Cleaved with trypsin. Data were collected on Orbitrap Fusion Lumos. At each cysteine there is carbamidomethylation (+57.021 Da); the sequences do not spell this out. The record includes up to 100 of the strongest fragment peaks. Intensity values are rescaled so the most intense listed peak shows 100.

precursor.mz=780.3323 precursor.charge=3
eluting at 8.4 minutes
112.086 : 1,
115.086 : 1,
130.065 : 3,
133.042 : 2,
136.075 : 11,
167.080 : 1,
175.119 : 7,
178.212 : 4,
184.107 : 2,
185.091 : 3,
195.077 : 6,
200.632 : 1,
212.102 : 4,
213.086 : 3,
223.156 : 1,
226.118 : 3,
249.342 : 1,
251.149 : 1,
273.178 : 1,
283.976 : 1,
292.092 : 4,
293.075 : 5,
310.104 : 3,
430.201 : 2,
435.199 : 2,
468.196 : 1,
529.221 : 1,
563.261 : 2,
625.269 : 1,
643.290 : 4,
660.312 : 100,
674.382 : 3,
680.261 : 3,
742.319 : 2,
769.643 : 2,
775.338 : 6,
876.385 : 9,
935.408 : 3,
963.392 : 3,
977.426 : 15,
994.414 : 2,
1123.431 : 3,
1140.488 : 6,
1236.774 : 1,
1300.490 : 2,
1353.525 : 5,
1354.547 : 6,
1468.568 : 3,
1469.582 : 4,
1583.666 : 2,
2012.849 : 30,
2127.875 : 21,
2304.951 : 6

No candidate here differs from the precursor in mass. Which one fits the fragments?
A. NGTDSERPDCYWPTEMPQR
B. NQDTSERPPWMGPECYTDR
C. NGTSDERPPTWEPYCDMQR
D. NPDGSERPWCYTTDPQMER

Candidate D: NPDGSERPWCYTTDPQMER. b and y ions that find a matching peak: 2 for A, 1 for B, 1 for C and 12 for D.

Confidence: confident, 99%
Identified fragments:
R-NH3 immonium	112.086
C(cam) immonium	133.042
Y immonium	136.075
y1+	175.119
a2+	184.107
internal PD-CO	185.091
b2-NH3+	195.077
b2+	212.102
internal PD	213.086
internal PQ	226.118
b3-NH3+	310.104
internal GSER	430.201
y3+	435.199
y4+	563.261
y5-NH3+	643.290
y5+	660.312
y18+++	742.319
y6+	775.338
y7+	876.385
y8+	977.426
y9+	1140.488
y11-NH3+	1469.582
y12+	1583.666
y16+	2012.849
y17+	2127.875